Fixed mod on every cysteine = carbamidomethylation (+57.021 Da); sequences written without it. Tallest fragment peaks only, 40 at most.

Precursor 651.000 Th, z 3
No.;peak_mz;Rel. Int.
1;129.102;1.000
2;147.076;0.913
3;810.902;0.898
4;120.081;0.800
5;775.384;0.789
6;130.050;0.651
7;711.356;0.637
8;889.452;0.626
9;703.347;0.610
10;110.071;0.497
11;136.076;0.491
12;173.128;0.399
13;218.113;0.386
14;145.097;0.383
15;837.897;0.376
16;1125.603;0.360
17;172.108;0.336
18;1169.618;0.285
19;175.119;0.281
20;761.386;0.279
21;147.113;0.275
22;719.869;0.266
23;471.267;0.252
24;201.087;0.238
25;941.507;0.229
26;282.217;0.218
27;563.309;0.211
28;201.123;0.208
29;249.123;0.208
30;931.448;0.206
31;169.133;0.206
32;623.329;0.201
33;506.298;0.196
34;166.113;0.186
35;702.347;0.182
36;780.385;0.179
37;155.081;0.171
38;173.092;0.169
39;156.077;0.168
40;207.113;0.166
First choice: RIVITGDADIDHDQALAQ (probable)
Modifications: none; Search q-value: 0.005; Termini: one end was not made by the enzyme
Peaks accounted for: 110.07 immonium H; 130.05 y1-NH3; 147.08 y1; 201.09 y2-NH3; 218.11 y2; 702.35 b13-H2O++; 711.36 b13++; 775.38 b14++; 810.90 b15++; 941.51 b9; 1169.62 b11

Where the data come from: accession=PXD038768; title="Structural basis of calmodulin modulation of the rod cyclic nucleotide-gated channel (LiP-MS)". The sample was prepared from Bos taurus. Sample conditions: material: rod outer segment membranes. Cleaved with trypsin. The measurements used Orbitrap Exploris 480 as the mass spectrometer and HCD for fragmentation.